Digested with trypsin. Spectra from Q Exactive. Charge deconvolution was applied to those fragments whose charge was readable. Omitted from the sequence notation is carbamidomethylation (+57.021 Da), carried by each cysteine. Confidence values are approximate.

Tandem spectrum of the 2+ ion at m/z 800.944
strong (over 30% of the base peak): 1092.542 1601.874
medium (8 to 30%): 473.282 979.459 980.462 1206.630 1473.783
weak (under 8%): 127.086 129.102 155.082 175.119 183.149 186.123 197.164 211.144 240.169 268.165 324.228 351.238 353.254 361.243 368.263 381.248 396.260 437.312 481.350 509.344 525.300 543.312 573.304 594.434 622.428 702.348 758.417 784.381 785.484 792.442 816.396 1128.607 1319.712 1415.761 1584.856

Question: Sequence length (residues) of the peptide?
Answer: Residues: 14.

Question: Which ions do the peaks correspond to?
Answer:
m/z 175.119: y1
m/z 473.282: y4
m/z 702.348: y6
m/z 816.396: y7
m/z 979.459: y8
m/z 1092.542: y9
m/z 1415.761: y12
m/z 186.123: b2
m/z 396.260: b4
m/z 509.344: b5
m/z 622.428: b6
m/z 785.484: b7
m/z 1128.607: b10
m/z 368.263: a4
m/z 481.350: a5
m/z 594.434: a6
m/z 268.165: int. GPL
m/z 324.228: int. PLI
m/z 381.248: int. GPLI
m/z 437.312: int. PLII

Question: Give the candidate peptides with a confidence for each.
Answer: KGPLIIYNNDQGLR
Confidence: firm

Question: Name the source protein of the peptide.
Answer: Large ribosomal subunit protein uL4 C-terminal domain-containing protein (NEMVEDRAFT_v1g237610, A7SZ61), residues 203 to 216.

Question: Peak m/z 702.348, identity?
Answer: The m/z 702.348 peak is y6, meaning the last 6 residues (NDQGLR), charge 1+.

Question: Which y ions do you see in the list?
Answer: y1, y4, y6, y7, y8, y9 and y12.